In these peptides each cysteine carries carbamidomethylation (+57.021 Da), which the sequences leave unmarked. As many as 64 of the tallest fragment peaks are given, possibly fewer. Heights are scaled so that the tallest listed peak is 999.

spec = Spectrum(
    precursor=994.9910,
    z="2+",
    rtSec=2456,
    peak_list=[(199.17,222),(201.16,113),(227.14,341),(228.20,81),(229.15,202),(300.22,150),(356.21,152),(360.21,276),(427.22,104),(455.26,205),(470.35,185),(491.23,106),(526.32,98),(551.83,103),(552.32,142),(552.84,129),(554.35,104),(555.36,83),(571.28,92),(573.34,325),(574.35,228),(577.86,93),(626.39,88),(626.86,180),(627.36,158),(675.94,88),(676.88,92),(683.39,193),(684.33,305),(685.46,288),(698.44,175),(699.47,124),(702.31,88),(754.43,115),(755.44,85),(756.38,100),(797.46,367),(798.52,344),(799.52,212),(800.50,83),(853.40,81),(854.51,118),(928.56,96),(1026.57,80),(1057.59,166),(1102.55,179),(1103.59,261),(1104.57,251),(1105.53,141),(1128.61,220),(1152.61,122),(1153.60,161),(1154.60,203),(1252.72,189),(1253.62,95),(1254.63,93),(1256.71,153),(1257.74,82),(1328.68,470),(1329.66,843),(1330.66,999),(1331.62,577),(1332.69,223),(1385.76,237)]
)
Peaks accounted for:
| m/z | ion |
|---|---|
| 227.14 | b2-18 |
| 360.21 | b3 |
| 470.35 | y4 |
| 491.23 | b4 |
| 684.33 | y12-18^2 |
| 685.46 | y6 |
| 797.46 | y7-17 |
| 928.56 | y8 |
| 1057.59 | y9 |
| 1128.61 | y10 |
| 1256.71 | y11 |
| 1257.74 | y11+i |
| 1385.76 | y12 |
Assignment: MIDMLEQAENETNPILK
Estimated confidence: confident
Next best: none in contention
Modified residues: none
Monoisotopic mass: 1987.9595 Da
Intensity explained: 22%
Bond coverage: 9 of 16
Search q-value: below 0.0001
From protein: NADH:ubiquinone reductase (non-electrogenic) (Nmar_0008, A9A4Z9)
Species: Nitrosopumilus maritimus
Precursor neutral mass: 1987.967 Da
Order taken from the database: M1-D3, N10-E11, T12-N13, P14-K17

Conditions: Origin (species): Nitrosopumilus maritimus SCM1. Sample details: strain: SCM1; material: whole cells; medium: trace metal clean medium with 1 mM ammonia. The sample was digested using trypsin. The instrument was Orbitrap Fusion. The fragment scans are low resolution (about ±0.5 m/z).